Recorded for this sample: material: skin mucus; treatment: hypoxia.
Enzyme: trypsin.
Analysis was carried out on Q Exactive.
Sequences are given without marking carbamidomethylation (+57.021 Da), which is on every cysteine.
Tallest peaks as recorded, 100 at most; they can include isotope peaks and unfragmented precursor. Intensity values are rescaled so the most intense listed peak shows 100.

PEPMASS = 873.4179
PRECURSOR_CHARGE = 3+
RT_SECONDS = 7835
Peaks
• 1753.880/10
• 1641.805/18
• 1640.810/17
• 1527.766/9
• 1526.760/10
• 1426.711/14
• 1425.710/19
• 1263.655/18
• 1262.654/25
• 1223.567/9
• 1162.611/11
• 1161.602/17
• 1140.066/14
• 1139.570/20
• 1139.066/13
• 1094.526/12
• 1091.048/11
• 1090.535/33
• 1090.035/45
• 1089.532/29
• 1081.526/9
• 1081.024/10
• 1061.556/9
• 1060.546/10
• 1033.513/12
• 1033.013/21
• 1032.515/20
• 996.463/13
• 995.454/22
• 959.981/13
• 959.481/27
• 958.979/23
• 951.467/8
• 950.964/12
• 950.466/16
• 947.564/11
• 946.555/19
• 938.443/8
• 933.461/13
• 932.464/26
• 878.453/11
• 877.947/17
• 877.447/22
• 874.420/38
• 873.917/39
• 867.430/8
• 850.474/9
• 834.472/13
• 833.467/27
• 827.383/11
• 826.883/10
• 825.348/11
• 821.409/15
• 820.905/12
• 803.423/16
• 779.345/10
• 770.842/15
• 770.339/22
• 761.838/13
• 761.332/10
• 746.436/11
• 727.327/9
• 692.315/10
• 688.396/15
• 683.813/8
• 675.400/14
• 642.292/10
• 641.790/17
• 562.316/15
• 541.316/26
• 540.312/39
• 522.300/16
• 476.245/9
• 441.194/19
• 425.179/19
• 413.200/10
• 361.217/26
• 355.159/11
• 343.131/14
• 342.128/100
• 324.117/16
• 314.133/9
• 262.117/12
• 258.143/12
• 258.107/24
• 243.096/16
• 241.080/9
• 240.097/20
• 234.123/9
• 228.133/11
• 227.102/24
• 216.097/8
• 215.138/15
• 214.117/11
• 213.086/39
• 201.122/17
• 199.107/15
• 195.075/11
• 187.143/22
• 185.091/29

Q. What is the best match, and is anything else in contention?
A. DPEVNFYLNTYTTKEDIVDSVR
P(correct): 90%
Next best: none

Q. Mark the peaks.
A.
342.13  b3
1090.04  y18 2+ 13C
213.09  b2
1090.54  y18 2+ 13C2
1089.53  y18 2+
185.09  a2
959.48  y16 2+ 13C
932.46  y8
361.22  y3
1262.65  y11
227.10  PE internal
958.98  y16 2+
877.45  y15 2+
1033.01  y17 2+ 13C
1139.57  y19 2+ 13C
1032.52  y17 2+
441.19  b4
1425.71  y12
425.18  NFY internal
1263.66  y11 13C
1641.81  y14 13C
1161.60  y10
1640.81  y14
877.95  y15 2+ 13C
950.47  y16-NH3 2+
324.12  b3-H2O
803.42  y7
688.40  y6
821.41  y14 2+ 13C
199.11  PE-CO internal
1426.71  y12 13C
343.13  b3 13C
1140.07  y19 2+ 13C2
959.98  y16 2+ 13C2
1139.07  y19 2+
933.46  y8 13C
950.96  y16-NH3 2+ 13C
1033.51  y17 2+ 13C2
262.12  NF internal
258.14  KE internal
820.91  y14 2+
1162.61  y10 13C
214.12  VN internal
195.08  b2-H2O
228.13  LN internal
878.45  y15 2+ 13C2
413.20  a4
1081.02  y18-NH3 2+
1526.76  y13
1060.55  y9
1753.88  y15
1061.56  y9 13C
234.12  NF-CO internal
314.13  a3
1081.53  y18-NH3 2+ 13C
476.25  y4
1527.77  y13 13C
216.10  NT internal
867.43  parent-H2O 3+
951.47  y16-NH3 2+ 13C2

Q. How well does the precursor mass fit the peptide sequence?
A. Taking 873.4255 as the calculated m/z, the error equals -8.7 ppm.